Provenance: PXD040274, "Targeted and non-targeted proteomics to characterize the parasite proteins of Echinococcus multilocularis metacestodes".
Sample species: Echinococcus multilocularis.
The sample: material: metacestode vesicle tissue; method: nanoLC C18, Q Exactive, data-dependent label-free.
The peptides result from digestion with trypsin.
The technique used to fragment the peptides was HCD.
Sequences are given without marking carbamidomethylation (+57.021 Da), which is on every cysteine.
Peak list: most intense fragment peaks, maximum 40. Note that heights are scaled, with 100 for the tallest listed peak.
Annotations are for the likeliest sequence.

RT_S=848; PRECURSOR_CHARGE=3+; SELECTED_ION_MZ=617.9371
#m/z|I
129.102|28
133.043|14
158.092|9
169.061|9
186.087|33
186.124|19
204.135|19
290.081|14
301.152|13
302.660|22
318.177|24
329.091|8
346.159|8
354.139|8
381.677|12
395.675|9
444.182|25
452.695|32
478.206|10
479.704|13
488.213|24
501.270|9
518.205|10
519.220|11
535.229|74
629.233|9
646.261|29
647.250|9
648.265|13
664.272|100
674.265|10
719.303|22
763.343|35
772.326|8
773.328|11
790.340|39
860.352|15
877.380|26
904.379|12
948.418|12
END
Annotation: y2 +GK at 204.135 | y3 +N at 318.177 | y4 +C at 478.206 | y5 +G at 535.229 | y6 +E at 664.272 | y7 +V at 763.343 | y8 +N at 877.380 | y9 +A at 948.418 | b2 +CE at 290.081 | b4 +KT at 519.220 | b5 +E at 648.265 | b6 +A at 719.303 | b7 +A at 790.340 | b7++ at 395.675 | b8 +N at 904.379 | b8++ at 452.695 | b9++ +A at 488.213 | y1-H2O at 129.102 | y2-H2O at 186.124 | y3-NH3 at 301.152 | y5-NH3 at 518.205 | y6-H2O at 646.261 | y6-NH3 at 647.250 | y8-NH3 at 860.352 | b7-H2O at 772.326 | b8-NH3++ at 444.182 | b9-NH3++ at 479.704 | a1 at 133.043 | int(AN-CO) at 158.092 | int(AN) at 186.087
Putative peptide: CEKTEAANANVEGCNGK
Confidence: 0.99
Modified residues: only the fixed ones | Molecular formula: C71H118N24O30S2 | Theoretical neutral mass: 1850.7887 Da | Mass error: +0.4 ppm | Matched intensity: 87% | Bonds covered: 13 of 16 | Protein match: TSP1 (EmuJ_000355800, B6VFH3) | Position in protein: 207-223 | Organism: Echinococcus multilocularis | Neutral mass: 1850.789 Da